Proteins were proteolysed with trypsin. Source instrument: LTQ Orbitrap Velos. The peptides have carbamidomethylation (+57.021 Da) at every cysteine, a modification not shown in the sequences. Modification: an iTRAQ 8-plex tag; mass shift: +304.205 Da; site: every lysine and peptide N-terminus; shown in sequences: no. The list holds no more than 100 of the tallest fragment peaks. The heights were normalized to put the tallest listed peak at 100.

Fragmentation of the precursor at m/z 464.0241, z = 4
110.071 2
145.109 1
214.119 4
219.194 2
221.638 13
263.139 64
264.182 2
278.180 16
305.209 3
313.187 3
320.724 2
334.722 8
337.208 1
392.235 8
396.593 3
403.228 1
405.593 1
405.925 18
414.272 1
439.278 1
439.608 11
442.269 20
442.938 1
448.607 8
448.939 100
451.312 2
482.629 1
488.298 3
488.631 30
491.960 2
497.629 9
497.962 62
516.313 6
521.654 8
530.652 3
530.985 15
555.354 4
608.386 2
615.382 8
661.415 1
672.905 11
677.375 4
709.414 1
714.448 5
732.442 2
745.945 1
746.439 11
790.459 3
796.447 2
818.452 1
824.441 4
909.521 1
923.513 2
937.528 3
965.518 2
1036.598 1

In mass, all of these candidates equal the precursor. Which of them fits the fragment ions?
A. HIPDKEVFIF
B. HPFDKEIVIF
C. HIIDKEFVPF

Best fit: C

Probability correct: 99%
Fragment annotation: 110.071 is imm. H; 221.638 is b1 2+; 263.139 is y2; 278.180 is b2 2+; 305.209 is whole tag; 334.722 is b3 2+; 392.235 is b4 2+; 405.925 is b5 3+; 414.272 is a1; 442.269 is b1; 448.939 is b6 3+; 497.962 is b7 3+; 530.985 is b8 3+; 555.354 is b2; 608.386 is b5 2+; 661.415 is int. IDK; 672.905 is b6 2+; 677.375 is int. DKE; 709.414 is int. KEF; 746.439 is b7 2+; 790.459 is int. IDKE; 824.441 is int. DKEF